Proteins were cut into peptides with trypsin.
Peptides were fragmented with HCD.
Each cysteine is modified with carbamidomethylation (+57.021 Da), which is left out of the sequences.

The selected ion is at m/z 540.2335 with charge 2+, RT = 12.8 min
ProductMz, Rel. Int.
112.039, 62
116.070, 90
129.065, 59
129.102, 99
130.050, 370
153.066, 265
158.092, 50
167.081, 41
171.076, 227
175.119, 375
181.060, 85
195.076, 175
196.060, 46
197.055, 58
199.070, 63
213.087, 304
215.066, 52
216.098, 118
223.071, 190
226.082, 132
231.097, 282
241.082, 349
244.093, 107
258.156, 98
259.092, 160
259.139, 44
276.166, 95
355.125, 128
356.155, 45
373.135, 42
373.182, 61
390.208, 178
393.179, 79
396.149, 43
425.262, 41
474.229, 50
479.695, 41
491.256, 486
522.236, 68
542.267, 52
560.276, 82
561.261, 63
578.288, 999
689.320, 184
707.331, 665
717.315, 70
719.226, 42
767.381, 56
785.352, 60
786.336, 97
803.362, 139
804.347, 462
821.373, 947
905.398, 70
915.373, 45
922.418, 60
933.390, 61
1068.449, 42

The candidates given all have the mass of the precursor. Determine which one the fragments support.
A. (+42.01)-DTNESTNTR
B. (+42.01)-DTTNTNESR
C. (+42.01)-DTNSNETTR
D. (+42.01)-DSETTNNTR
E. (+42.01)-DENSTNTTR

A - (+42.01)-DTNESTNTR.

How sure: 0.99
Ions assigned:
y1 175.12
y2 276.17
y3 390.21
y4 491.26
y5 578.29
y6 707.33
y7 821.37
y8 922.42
b2 259.09
b3 373.14
y1-NH3 158.09
y2-H2O 258.16
y2-NH3 259.14
y3-NH3 373.18
y4-NH3 474.23
y5-H2O 560.28
y5-NH3 561.26
y6-H2O 689.32
y7-H2O 803.36
y7-NH3 804.35
y8-NH3 905.40
b2-H2O 241.08
b3-H2O 355.13
a1 130.05
a2 231.10
int. TN 216.10
int. NE-H2O 226.08
int. NE 244.09